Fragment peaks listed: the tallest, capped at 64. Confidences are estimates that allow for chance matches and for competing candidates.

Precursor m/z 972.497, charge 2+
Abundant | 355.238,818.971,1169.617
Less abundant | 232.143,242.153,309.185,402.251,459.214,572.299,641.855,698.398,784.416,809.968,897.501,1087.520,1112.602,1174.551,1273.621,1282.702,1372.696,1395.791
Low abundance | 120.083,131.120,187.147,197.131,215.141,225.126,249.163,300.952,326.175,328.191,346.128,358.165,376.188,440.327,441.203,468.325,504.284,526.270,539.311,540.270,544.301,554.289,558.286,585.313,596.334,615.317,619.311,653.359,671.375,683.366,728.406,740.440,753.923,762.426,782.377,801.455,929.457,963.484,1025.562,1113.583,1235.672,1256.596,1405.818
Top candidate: LTEDLVVSGTFYDKNDK (near certain)
Share of listed intensity explained: 23%; Backbone bonds with an ion: 10 of 16; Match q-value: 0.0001; Measured neutral mass: 1942.979 Da
Peaks accounted for:
376.19  y3
504.28  y4
619.31  y5
782.38  y6
1087.52  y9
1174.55  y10
1273.62  y11
1372.70  y12
215.14  b2
459.21  b4
572.30  b5
671.38  b6
1256.60  y11-NH3
197.13  b2-H2O
326.18  b3-H2O
441.20  b4-H2O
554.29  b5-H2O
653.36  b6-H2O
187.15  a2
544.30  a5
963.48  precursor-H2O²⁺
328.19  internal DLV
346.13  internal TED
358.17  internal EDL
120.08  imm F

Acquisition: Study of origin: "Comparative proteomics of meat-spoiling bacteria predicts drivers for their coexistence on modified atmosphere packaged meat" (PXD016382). The digestion used trypsin. Recorded with HCD fragmentation (instrument: Q Exactive HF-X).